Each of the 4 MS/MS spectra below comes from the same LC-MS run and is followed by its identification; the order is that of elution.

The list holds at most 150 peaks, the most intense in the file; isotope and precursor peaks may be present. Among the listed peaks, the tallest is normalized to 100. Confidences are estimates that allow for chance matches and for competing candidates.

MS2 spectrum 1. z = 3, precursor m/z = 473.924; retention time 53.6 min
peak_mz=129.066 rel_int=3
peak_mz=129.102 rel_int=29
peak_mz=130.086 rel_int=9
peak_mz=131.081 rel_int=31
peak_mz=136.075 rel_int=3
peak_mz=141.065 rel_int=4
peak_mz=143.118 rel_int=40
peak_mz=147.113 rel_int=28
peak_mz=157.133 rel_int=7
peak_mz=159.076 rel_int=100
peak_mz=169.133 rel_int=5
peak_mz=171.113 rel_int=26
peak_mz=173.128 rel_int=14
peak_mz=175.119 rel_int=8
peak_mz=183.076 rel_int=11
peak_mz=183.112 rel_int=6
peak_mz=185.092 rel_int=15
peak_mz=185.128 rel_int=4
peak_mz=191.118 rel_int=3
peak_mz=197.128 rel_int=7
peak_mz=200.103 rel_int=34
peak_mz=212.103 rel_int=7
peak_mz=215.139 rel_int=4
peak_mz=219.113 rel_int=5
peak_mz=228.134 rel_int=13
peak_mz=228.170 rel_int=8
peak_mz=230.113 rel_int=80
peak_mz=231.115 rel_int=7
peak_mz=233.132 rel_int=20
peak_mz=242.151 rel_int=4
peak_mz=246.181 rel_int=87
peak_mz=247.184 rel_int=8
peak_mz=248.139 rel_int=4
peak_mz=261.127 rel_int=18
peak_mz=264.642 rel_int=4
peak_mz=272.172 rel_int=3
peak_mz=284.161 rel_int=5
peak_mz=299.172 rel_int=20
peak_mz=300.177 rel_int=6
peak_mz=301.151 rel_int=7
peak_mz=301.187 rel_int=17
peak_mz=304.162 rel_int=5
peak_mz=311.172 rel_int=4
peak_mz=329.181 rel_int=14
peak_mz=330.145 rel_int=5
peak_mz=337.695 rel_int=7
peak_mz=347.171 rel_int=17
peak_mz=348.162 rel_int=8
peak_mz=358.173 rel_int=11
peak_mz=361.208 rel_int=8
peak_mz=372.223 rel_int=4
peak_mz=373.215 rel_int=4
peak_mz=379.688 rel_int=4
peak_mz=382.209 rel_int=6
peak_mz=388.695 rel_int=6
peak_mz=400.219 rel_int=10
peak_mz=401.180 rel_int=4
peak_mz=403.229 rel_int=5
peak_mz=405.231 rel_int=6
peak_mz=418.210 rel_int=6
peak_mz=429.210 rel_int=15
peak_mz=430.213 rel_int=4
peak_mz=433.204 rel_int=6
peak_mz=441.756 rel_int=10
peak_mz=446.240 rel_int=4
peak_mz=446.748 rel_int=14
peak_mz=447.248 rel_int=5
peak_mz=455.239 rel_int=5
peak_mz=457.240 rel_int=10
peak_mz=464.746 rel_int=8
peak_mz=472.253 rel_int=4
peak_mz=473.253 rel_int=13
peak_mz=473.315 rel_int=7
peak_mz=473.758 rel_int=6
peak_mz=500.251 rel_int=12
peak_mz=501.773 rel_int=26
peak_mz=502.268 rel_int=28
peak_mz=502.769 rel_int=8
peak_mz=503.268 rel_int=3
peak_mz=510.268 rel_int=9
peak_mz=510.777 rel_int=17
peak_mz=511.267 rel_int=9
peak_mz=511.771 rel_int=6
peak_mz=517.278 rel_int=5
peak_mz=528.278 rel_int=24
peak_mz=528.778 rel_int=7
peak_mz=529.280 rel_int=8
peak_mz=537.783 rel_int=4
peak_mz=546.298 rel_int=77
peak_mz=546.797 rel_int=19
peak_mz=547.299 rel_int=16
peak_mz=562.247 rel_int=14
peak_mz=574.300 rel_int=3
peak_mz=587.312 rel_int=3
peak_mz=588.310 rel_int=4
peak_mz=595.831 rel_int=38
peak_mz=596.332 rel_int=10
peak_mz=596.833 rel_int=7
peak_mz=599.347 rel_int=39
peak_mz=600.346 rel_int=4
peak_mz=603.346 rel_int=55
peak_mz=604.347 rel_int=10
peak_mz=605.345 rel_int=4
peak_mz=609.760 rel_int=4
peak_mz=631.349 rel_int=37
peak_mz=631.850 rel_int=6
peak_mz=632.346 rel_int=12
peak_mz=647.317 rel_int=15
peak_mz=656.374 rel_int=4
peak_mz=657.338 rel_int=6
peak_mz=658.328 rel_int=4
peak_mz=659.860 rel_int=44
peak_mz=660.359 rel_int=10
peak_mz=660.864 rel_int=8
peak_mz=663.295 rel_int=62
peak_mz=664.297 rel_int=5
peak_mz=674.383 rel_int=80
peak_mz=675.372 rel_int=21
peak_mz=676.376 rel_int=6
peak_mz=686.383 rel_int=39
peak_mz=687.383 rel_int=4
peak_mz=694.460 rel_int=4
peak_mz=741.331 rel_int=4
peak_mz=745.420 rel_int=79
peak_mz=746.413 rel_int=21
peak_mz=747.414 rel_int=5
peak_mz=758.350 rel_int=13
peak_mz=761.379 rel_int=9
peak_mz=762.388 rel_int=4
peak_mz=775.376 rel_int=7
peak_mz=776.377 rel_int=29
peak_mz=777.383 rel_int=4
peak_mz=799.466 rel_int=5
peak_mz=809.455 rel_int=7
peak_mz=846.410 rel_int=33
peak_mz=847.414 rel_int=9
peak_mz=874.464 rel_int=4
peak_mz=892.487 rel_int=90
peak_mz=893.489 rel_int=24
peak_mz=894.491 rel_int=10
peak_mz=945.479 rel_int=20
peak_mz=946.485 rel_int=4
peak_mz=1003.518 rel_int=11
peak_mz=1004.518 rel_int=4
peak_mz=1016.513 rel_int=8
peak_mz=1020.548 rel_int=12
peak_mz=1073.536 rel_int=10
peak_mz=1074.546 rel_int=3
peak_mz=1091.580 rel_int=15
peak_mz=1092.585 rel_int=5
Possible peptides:
#1 TGAVAQFAAGGKDVK (confidence 99%)
Cleavages seen: 12 of 14; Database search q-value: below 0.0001
Ions assigned: 159.076 = b2, 892.487 = y9, 246.181 = y2, 230.113 = b3, 674.383 = y7, 745.420 = y8, 546.298 = y11 2+, 603.346 = y6, 659.860 = y14 2+, 143.118 = int(AV-CO), 595.831 = y12 2+, 631.349 = y13 2+, 200.103 = int(AQ), 131.081 = a2, 129.102 = y1-H2O, 502.268 = y10-NH3 2+, 147.113 = y1, 501.773 = y10-H2O 2+, 171.113 = int(AV), 528.278 = b6, 893.489 = y9 iso1, 299.172 = int(VAQ), 546.797 = y11 2+ iso1, 510.777 = y10 2+, 301.187 = a4, 347.171 = int(AQF), 547.299 = y11 2+ iso2, 1091.580 = y11, 446.748 = y9 2+, 329.181 = b4, 228.134 = int(GAV), 1020.548 = y10, 358.173 = int(GGKD), 1003.518 = y10-NH3, 604.347 = y6 iso1, 596.332 = y12 2+ iso1, 894.491 = y9 iso2, 400.219 = b5, 660.359 = y14 2+ iso1, 510.268 = b6-H2O, 130.086 = y1-NH3, 660.864 = y14 2+ iso2, 529.280 = b6 iso1, 502.769 = y10-NH3 2+ iso1, 361.208 = y3, 247.184 = y2 iso1, 228.170 = y2-H2O, 231.115 = b3 iso1, 301.151 = int(GKD), 212.103 = b3-H2O, 337.695 = y7 2+, 596.833 = y12 2+ iso2, 657.338 = b7-H2O, 631.850 = y13 2+ iso1, 382.209 = b5-H2O, 418.210 = int(AQFA), 300.177 = int(VAQ) iso1, 447.248 = y9 2+ iso1, 1092.585 = y11 iso1, 219.113 = int(FA), 537.783 = y11-NH3 2+, 141.065 = b2-H2O, 656.374 = y7-H2O, 605.345 = y6 iso2, 242.151 = int(AVA), 372.223 = a5, 311.172 = b4-H2O, 446.240 = int(VAQF), 1004.518 = y10-NH3 iso1, 373.215 = y8 2+, 503.268 = y10-NH3 2+ iso2, 129.066 = int(GA), 587.312 = y12-NH3 2+, 191.118 = int(FA-CO)

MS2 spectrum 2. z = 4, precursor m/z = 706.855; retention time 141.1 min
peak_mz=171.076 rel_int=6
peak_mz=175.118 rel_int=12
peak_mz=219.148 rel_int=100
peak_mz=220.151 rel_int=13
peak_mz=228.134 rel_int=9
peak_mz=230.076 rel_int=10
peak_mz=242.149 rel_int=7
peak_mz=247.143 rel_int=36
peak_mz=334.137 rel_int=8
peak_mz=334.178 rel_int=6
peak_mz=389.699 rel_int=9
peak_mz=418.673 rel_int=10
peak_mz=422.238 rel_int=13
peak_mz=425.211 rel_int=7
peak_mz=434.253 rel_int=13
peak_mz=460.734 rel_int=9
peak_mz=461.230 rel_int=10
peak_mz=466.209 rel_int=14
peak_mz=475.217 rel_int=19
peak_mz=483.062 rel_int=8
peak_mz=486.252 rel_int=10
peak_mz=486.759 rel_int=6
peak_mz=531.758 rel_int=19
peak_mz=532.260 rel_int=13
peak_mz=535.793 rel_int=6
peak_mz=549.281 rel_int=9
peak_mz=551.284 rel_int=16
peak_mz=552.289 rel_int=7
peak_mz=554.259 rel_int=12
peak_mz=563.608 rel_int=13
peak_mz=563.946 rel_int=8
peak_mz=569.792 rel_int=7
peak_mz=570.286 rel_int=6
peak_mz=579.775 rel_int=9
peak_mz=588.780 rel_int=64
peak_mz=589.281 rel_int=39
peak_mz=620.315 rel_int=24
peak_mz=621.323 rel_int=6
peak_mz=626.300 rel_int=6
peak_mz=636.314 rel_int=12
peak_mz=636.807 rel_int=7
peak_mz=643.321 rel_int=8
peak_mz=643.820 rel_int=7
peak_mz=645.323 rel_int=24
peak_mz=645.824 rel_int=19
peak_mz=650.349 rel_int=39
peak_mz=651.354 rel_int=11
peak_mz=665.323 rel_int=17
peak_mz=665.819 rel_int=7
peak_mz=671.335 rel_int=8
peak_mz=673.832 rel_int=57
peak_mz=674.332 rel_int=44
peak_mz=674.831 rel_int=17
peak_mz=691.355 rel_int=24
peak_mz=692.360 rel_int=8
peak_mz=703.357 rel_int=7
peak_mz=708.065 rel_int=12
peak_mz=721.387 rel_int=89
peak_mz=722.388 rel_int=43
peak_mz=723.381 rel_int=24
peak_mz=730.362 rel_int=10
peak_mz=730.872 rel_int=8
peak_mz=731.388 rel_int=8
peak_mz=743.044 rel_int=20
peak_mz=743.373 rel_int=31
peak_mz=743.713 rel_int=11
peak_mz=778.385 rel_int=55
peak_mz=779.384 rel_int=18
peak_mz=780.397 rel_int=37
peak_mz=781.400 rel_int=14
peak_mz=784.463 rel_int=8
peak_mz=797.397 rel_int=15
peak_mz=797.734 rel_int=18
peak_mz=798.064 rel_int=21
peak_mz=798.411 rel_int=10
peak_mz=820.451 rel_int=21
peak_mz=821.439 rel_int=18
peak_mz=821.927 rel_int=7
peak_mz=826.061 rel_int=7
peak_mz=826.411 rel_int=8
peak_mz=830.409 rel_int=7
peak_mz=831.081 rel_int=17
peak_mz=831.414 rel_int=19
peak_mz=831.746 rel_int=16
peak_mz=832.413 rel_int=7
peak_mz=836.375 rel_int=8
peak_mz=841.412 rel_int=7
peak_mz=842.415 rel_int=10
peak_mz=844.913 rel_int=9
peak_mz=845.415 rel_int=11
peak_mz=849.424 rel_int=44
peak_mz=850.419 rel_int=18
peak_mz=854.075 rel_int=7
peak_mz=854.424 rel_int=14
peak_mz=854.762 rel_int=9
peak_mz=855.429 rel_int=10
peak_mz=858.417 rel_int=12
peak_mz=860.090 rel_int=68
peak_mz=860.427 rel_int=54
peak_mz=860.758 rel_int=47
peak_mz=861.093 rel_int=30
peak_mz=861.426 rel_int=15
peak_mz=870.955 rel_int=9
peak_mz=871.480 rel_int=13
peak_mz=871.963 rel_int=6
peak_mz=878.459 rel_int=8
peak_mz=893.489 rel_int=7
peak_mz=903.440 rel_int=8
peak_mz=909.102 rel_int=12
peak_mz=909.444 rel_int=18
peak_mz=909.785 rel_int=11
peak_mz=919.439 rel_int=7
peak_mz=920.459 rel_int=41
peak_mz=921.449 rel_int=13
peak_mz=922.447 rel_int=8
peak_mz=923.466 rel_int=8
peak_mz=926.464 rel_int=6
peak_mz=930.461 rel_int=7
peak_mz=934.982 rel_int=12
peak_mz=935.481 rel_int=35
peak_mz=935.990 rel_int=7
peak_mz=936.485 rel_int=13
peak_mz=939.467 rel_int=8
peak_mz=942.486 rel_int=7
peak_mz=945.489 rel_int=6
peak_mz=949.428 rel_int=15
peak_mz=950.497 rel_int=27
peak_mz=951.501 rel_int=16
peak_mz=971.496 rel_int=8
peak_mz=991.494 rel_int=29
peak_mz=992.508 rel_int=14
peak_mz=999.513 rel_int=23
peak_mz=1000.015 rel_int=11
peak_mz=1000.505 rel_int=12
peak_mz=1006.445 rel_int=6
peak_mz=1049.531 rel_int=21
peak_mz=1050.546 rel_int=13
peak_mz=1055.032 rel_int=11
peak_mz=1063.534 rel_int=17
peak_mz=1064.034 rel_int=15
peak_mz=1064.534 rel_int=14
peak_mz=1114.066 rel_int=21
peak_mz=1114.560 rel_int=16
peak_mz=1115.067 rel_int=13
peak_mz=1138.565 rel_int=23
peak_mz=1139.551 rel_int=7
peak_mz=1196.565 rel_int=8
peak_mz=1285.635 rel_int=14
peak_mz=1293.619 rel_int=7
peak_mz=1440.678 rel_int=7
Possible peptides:
#1 VFSTYTQEQVDKIFFAAASAADKMR (confidence 99%)
Cleavages seen: 19 of 24; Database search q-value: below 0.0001; Source protein: Aldehyde-alcohol dehydrogenase (adhE, A0A3E2V859)
Ions assigned: 219.148 = a2, 860.090 = y23 3+, 778.385 = y7, 860.427 = y23 3+ iso1, 860.758 = y23 3+ iso2, 849.424 = y8, 920.459 = y9, 247.143 = b2, 743.373 = y20 3+ iso1, 861.093 = y23 3+ iso3, 991.494 = y10, 691.355 = y6, 645.323 = y23 4+, 620.315 = y5, 999.513 = y18 2+, 1138.565 = y11, 1114.066 = y20 2+, 798.064 = y21 3+ iso2, 743.044 = y20 3+, 831.414 = y22 3+ iso1, 797.734 = y21 3+ iso1, 779.384 = y7 iso1, 831.081 = y22 3+, 1063.534 = y19 2+, 1114.560 = y20 2+ iso1, 831.746 = y22 3+ iso2, 1064.034 = y19 2+ iso1, 797.397 = y21 3+, 1064.534 = y19 2+ iso2, 1285.635 = y12, 220.151 = a2 iso1, 434.253 = y3, 1115.067 = y20 2+ iso2, 934.982 = y17 2+, 175.118 = y1, 1000.015 = y18 2+ iso1, 1055.032 = y19-NH3 2+, 743.713 = y20 3+ iso2, 460.734 = y9 2+, 228.134 = int(QV), 549.281 = y4, 389.699 = y7 2+, 870.955 = y16 2+, 903.440 = y9-NH3, 643.321 = y12 2+, 692.360 = y6 iso1, 643.820 = y12 2+ iso1, 425.211 = y8 2+, 569.792 = y11 2+, 334.178 = b3, 621.323 = y5 iso1, 926.464 = y17-NH3 2+

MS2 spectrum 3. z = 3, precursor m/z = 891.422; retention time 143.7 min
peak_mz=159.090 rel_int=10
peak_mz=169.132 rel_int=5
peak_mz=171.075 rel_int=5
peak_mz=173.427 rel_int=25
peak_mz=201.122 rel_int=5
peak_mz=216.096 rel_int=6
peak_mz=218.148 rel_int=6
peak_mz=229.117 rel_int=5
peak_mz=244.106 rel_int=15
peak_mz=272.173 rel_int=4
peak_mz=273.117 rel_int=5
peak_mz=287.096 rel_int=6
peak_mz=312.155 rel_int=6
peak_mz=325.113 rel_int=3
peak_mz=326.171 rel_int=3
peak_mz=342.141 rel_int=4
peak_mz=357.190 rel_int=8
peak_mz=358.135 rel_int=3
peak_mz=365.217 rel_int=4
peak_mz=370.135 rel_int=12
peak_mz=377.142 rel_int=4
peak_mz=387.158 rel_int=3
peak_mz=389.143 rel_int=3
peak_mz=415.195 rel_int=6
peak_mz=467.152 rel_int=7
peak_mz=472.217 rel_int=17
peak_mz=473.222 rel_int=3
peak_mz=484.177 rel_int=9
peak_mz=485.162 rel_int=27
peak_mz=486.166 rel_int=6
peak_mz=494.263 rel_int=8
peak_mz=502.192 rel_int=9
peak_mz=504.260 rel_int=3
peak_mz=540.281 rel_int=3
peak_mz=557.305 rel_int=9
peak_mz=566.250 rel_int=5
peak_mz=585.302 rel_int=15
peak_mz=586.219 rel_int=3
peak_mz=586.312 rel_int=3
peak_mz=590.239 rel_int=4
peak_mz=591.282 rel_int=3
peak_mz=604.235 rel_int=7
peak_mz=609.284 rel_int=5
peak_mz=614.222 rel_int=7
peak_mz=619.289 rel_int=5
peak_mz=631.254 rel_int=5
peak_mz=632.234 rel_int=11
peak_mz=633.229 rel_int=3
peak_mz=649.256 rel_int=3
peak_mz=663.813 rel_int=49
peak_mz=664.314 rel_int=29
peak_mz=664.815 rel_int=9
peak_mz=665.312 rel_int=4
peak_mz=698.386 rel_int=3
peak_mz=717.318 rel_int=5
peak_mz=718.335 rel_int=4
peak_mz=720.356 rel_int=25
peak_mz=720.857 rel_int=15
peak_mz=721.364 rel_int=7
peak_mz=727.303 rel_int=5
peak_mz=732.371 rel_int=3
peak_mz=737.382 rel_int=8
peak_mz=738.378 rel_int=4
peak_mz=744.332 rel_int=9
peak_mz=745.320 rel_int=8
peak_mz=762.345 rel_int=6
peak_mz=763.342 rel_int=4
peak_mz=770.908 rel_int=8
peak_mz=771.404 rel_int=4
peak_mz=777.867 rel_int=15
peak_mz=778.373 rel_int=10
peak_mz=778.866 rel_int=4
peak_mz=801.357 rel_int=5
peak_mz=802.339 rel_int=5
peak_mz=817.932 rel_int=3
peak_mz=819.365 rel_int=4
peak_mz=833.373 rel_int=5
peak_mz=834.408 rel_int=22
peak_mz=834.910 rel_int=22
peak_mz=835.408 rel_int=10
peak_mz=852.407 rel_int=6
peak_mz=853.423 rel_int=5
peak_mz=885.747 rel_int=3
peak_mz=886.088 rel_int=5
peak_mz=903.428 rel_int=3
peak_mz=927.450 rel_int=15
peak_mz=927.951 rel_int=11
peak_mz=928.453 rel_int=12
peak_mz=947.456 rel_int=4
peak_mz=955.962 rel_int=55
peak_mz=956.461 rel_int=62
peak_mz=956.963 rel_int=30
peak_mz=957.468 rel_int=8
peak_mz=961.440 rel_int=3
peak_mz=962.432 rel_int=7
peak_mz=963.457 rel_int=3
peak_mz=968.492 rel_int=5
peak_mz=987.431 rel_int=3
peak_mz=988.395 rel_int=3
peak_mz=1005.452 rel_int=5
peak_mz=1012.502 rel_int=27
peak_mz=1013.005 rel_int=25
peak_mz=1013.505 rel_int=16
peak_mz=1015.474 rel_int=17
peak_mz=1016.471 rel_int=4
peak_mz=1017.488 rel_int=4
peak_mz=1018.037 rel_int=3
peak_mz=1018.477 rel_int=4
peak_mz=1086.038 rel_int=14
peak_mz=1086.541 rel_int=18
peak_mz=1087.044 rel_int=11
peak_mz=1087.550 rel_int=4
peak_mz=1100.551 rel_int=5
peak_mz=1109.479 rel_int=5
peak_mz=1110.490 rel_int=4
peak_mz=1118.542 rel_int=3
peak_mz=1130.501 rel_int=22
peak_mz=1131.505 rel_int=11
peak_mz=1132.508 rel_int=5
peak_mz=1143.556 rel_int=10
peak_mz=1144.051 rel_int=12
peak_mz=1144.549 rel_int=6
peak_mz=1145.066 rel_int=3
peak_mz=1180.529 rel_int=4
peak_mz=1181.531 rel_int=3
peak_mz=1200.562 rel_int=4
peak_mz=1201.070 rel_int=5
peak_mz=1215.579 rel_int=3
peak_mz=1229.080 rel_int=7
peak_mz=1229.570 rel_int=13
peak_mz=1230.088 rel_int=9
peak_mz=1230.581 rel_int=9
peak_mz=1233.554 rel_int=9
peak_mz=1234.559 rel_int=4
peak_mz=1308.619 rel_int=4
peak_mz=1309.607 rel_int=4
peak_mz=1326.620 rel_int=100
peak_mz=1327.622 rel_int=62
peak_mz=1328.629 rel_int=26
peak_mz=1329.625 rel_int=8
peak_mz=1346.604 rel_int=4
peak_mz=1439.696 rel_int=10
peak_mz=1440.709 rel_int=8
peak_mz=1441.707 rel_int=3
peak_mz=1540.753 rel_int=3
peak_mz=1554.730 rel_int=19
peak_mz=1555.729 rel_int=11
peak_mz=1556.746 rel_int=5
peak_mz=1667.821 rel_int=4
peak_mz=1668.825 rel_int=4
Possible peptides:
#1 SGAGNDFLGWIDLPVDYDKDEFAK (confidence 99%)
Cleavages seen: 20 of 23; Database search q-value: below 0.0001; Source protein: Glucose-6-phosphate isomerase (pgi, A0ABV2FXC2)
Ions assigned: 1326.620 = y11, 956.461 = y16 2+ iso1, 1327.622 = y11 iso1, 955.962 = y16 2+, 663.813 = y11 2+, 956.963 = y16 2+ iso2, 664.314 = y11 2+ iso1, 1012.502 = y17 2+, 485.162 = b6-NH3, 1328.629 = y11 iso2, 1013.005 = y17 2+ iso1, 720.356 = y12 2+, 1130.501 = y9, 834.910 = y14 2+ iso1, 834.408 = y14 2+, 1554.730 = y13, 1086.541 = y18 2+ iso1, 472.217 = int(GWID), 1015.474 = y8, 1013.505 = y17 2+ iso2, 720.857 = y12 2+ iso1, 244.106 = int(GW), 777.867 = y13 2+, 927.450 = y15 2+, 1086.038 = y18 2+, 1229.570 = y10, 1144.051 = y19 2+ iso1, 370.135 = b5-NH3, 928.453 = y15 2+ iso2, 1131.505 = y9 iso1, 1555.729 = y13 iso1, 632.234 = b7-NH3, 927.951 = y15 2+ iso1, 1087.044 = y18 2+ iso2, 1439.696 = y12, 159.090 = immonium W, 835.408 = y14 2+ iso2, 1143.556 = y19 2+, 778.373 = y13 2+ iso1, 1230.581 = y10 iso1, 664.815 = y11 2+ iso2, 484.177 = b6-H2O, 502.192 = b6, 1233.554 = b12, 744.332 = b8-H2O, 494.263 = y4, 357.190 = int(LGW), 1440.709 = y12 iso1, 1329.625 = y11 iso3, 957.468 = y16 2+ iso3, 737.382 = y6, 745.320 = b8-NH3, 721.364 = y12 2+ iso2, 1229.080 = y21 2+, 216.096 = b3, 486.166 = b6-NH3 iso1, 218.148 = y2, 852.407 = y7, 287.096 = int(GND), 762.345 = b8, 415.195 = int(WID), 312.155 = int(PVD), 1144.549 = y19 2+ iso2, 273.117 = b4, 1005.452 = b10, 802.339 = b9-NH3, 631.254 = b7-H2O, 609.284 = y5, 229.117 = int(ID), 886.088 = p-NH3 3+ iso1, 801.357 = b9-H2O, 1201.070 = y20 2+ iso1, 1132.508 = y9 iso2, 201.122 = y2-NH3, 1234.559 = b12 iso1, 718.335 = int(PVDYDK), 1016.471 = y8 iso1, 1309.607 = y11-NH3, 1667.821 = y14, 1200.562 = y20 2+, 365.217 = y3, 1308.619 = y11-H2O, 947.456 = y16-NH3 2+, 1087.550 = y18 2+ iso3, 1668.825 = y14 iso1, 819.365 = b9, 665.312 = y11 2+ iso3, 763.342 = b8 iso1, 987.431 = b10-H2O, 473.222 = int(GWID) iso1, 358.135 = int(AGND), 591.282 = y5-H2O, 885.747 = p-NH3 3+, 649.256 = b7, 1441.707 = y12 iso2, 387.158 = b5, 1118.542 = b11, 504.260 = int(FLGW), 326.171 = int(DLP)

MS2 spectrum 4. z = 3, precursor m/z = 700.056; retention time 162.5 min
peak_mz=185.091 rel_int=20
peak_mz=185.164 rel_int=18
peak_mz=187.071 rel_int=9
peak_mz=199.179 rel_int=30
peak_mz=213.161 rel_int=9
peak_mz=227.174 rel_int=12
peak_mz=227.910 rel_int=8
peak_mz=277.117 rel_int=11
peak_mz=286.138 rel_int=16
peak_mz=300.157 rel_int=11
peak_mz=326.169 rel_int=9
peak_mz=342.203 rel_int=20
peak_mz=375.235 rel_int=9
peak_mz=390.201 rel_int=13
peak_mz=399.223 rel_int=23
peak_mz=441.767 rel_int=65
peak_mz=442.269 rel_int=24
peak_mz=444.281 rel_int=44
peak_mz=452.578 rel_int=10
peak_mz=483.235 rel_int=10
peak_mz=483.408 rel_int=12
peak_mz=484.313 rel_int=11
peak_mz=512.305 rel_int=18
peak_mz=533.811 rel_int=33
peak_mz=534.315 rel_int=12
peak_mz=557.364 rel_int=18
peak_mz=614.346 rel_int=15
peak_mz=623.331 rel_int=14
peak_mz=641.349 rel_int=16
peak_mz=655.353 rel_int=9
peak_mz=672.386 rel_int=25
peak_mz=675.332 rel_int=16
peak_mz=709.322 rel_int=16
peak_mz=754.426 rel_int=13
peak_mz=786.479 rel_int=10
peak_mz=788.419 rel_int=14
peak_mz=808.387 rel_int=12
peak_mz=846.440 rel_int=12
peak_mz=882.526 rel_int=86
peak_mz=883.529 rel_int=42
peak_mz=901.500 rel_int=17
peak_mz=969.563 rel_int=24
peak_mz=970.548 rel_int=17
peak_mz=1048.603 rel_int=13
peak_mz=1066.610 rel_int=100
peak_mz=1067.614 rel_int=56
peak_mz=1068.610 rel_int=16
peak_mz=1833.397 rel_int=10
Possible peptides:
#1 LLDAVIEFMPSPLDIPSIK (confidence 98%)
Cleavages seen: 11 of 18; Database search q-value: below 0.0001; Source protein: Elongation factor G (fusA, A0ABV1DF16)
Ions assigned: 1066.610 = y10, 882.526 = y8, 441.767 = y8 2+, 1067.614 = y10 iso1, 444.281 = y4, 883.529 = y8 iso1, 533.811 = y10 2+, 199.179 = a2, 672.386 = y6, 969.563 = y9, 442.269 = y8 2+ iso1, 399.223 = int(LDAV), 185.091 = int(PS), 342.203 = b3, 512.305 = b5, 185.164 = int(VI-CO), 557.364 = y5, 901.500 = b8, 1068.610 = y10 iso2, 286.138 = int(DAV), 754.426 = b7, 1048.603 = y10-H2O, 390.201 = int(IEF), 227.174 = b2, 534.315 = y10 2+ iso1, 484.313 = a5, 277.117 = int(EF), 326.169 = int(PLD), 187.071 = int(DA), 213.161 = int(VI)

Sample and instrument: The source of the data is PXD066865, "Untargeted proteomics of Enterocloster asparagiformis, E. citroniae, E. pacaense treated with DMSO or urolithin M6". Recorded for this sample: material: cell lysate; treatment: vehicle (DMSO); time: 4 h. Cleavage enzyme: trypsin. The instrument in this experiment was Orbitrap Fusion.